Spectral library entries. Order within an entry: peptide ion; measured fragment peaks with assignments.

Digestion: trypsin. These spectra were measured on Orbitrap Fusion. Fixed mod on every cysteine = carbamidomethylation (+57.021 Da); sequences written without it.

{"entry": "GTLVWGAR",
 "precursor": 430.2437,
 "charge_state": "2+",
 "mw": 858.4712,
 "peak_mz": [158.092,159.076,159.091,159.112,165.102,170.060,172.071,173.128,175.119,176.478,185.164,186.123,187.144,213.159,215.113,226.154,229.130,236.619,243.145,244.108,246.155,254.149,255.147,258.158,264.170,268.141,271.140,272.161,286.150,303.176,312.164,315.143,329.192,343.175,371.225,422.413,427.202,455.203,472.227,476.261,489.257,588.324,589.338,688.414,701.406,748.156],
 "abundance": [13,8,15,1,2,2,4,2,26,2,17,2,6,7,2,4,4,3,14,3,2,40,10,2,2,2,3,8,16,27,2,3,14,2,2,2,2,9,16,23,100,54,41,2,18,3],
 "label": ["y1-NH3","b2","imm W","","","","","","y1","","internal LV-CO","","","internal LV","","","y2-NH3","y4-NH3++","","internal WG","y2","b3-H2O","","","","","","b3","y3-NH3","y3","","internal WGA","","internal VWG","b4","","","","y4-NH3","","y4","y5","","","y6",""]}
How sure: 0.99